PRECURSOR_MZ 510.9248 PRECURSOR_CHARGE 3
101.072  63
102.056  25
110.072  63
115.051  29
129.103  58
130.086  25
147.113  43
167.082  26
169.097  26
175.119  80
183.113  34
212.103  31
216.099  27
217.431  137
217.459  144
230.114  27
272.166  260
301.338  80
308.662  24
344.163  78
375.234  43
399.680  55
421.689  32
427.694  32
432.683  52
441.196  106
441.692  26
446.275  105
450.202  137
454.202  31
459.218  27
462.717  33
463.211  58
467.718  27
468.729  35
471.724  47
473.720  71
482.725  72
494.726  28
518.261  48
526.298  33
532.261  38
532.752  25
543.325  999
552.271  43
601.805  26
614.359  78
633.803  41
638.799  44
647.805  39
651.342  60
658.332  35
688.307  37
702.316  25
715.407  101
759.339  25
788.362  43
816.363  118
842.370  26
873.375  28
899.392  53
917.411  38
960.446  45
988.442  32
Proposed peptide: GGTSRDGGQTAPASIR
Confidence in the match: 0.99
Not ruled out: none in contention
Modifications: none; Elemental formula: C60H103N23O24; Monoisotopic mass: 1529.7546 Da; Precursor mass error: -1.3 ppm; Bonds covered: 9 of 15; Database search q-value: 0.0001; Species: Mus musculus; Residues whose order the peaks leave open: S4-G8, S14-I15
Matched peaks:
m/z 101.07: Imm-Q
m/z 115.05: b2
m/z 169.10: AP internal
m/z 175.12: y1
m/z 212.10: QT-H2O internal
m/z 216.10: b3
m/z 230.11: QT internal
m/z 272.17: y5^2
m/z 375.23: y3
m/z 399.68: b9-H2O^2
m/z 446.28: y4
m/z 450.20: b10-H2O^2
m/z 494.73: b11^2
m/z 526.30: y5-NH3
m/z 543.33: y5
m/z 614.36: y6
m/z 658.33: y13^2
m/z 688.31: b8
m/z 715.41: y7
m/z 788.36: a9
m/z 816.36: b9
m/z 899.39: b10-H2O
m/z 917.41: b10
m/z 960.45: a11
m/z 988.44: b11

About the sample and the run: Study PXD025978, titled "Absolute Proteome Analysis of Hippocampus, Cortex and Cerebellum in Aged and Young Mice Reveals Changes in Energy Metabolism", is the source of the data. This sample is of Mus musculus origin. Experimental condition: strain: C57BL/10J; extract: SDS lysate, MED FASP LysC and trypsin digest. The protein sample was treated with trypsin for digestion. Acquisition details: instrument Q Exactive HF, fragmentation HCD.